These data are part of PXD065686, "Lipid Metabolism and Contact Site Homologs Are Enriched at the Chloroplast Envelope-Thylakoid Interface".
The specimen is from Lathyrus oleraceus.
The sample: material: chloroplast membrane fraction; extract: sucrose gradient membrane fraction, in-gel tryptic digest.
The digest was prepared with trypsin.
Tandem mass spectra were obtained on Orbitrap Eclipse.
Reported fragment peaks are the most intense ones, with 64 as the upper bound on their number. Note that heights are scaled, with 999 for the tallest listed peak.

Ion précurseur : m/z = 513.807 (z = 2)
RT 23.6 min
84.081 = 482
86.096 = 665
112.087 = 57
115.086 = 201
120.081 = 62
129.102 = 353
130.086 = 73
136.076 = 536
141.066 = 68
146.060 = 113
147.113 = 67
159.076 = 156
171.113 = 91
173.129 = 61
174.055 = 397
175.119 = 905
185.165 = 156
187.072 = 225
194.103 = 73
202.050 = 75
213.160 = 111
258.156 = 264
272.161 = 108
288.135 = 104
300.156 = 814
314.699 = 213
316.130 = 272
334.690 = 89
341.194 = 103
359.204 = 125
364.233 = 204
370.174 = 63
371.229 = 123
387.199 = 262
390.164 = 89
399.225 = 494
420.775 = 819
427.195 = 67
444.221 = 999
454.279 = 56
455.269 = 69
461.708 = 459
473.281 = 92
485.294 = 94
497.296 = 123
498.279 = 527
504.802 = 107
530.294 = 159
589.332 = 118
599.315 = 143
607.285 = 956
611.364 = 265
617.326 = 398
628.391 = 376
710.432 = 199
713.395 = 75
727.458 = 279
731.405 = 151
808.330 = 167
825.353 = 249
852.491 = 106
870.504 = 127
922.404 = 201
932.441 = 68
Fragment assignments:
y1: 175.119
y4^2: 258.156
y5: 628.391
y5^2: 314.699
y6: 727.458
y6^2: 364.233
y7^2: 420.775
y8^2: 485.294
b2: 187.072
b3: 300.156
b4: 399.225
b8: 852.491
y4-H2O: 497.296
y4-NH3: 498.279
y5-NH3: 611.364
y6-NH3: 710.432
a2: 159.076
a3: 272.161
a4: 371.229
precursor-H2O^2: 504.802
internal IV-CO: 185.165
internal IV: 213.160
internal PSR: 341.194
internal IPSR: 454.279
Imm-L/I: 86.096
Imm-R-NH3: 112.087
Interpretation: GEIVIPSRR
P(correct): 0.99
PTMs: none; Chemical formula: C44H79N15O13; Theoretical neutral mass: 1025.5982 Da; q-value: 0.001; Protein: 50S ribosomal protein L31 (KIW84_060175, A0A9D4W1K7); Location: 117-125; Taxon: Pisum sativum; Precursor neutral mass: 1025.599 Da; Order taken from the database: P6-R8